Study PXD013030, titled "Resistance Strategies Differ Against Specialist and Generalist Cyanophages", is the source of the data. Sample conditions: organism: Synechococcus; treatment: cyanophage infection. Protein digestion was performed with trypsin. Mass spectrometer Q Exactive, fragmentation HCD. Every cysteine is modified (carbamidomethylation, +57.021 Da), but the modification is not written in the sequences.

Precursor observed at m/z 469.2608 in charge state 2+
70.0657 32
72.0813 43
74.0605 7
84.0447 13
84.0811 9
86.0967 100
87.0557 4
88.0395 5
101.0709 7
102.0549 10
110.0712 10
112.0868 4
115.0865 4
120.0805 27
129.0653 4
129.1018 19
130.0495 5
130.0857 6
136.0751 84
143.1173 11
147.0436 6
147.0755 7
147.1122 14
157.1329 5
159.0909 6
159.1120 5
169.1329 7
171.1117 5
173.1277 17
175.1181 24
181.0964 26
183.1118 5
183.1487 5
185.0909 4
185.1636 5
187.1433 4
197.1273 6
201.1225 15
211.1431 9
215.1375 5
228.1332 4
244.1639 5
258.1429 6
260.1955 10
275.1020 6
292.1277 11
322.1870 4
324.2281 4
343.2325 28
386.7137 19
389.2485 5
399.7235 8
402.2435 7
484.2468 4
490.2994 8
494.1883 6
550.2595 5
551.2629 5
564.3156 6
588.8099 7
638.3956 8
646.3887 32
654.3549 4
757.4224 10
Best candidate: YQGVFPVK
Est. probability: 0.95
Modifications: none
Monoisotopic mass: 936.5069 Da
Precursor error: +0.2 ppm
Explained intensity: 44%
Bond coverage: 4 of 7
Order not shown by the fragments: Y1-Q2, G3-V4, P6-V7
Peak annotations: 70.0657 [Imm-P]; 72.0813 [Imm-V]; 84.0447 [Imm-Q-NH3]; 84.0811 [Imm-K-NH3]; 101.0709 [Imm-Q]; 120.0805 [Imm-F]; 129.1018 [y_1-H2O]; 130.0857 [y_1-NH3]; 136.0751 [Imm-Y]; 147.1122 [y_1]; 275.1020 [b_2-NH3]; 292.1277 [b_2]; 343.2325 [y_3]; 490.2994 [y_4]; 646.3887 [y_6]; 757.4224 [y_7-NH3]